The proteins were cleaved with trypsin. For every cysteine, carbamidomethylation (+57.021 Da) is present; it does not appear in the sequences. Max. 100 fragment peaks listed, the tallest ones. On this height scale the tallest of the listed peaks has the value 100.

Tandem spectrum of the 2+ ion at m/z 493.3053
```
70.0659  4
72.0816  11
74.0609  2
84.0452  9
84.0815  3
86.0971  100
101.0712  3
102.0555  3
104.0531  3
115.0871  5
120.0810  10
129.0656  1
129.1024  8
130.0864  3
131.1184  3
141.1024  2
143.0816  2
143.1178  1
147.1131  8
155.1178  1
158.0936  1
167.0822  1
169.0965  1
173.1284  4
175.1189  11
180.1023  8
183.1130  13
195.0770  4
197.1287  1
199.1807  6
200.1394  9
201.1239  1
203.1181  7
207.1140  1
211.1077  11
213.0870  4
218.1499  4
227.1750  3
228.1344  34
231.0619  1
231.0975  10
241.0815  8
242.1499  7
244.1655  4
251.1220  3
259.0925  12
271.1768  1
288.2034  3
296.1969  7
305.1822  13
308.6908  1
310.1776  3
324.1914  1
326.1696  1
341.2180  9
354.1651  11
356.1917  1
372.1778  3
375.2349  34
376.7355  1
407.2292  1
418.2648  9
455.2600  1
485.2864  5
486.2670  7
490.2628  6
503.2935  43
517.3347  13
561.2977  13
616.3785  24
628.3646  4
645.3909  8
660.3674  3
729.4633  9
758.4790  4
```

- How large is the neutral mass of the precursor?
  It comes to 984.596 Da, via (m/z − 1.00728) × 2.

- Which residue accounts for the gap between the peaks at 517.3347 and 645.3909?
  Taking the difference yields 128.0562, in agreement with glutamine (Q), residue mass 128.0586.

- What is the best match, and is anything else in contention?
  #1 LNIQVISAK (prob. 0.99)

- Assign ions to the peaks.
  147.1131 (y1), 218.1499 (y2), 305.1822 (y3), 418.2648 (y4), 517.3347 (y5), 645.3909 (y6), 758.4790 (y7), 228.1344 (b2), 341.2180 (b3), 129.1024 (y1-H2O), 130.0864 (y1-NH3), 201.1239 (y2-NH3), 628.3646 (y6-NH3), 211.1077 (b2-NH3), 324.1914 (b3-NH3), 200.1394 (a2), 242.1499 (int IQ), 356.1917 (int NIQ), 455.2600 (int NIQV), 72.0816 (Imm-V), 84.0452 (Imm-Q-NH3), 84.0815 (Imm-K-NH3), 86.0971 (Imm-L/I), 101.0712 (Imm-Q)
Likely also present: EELLQSIR (2+, m/z 494.28): 175.1189 (y1), 259.0925 (b2), 288.2034 (y2), 372.1778 (b3), 375.2349 (y3), 503.2935 (y4), 616.3785 (y5), 729.4633 (y6)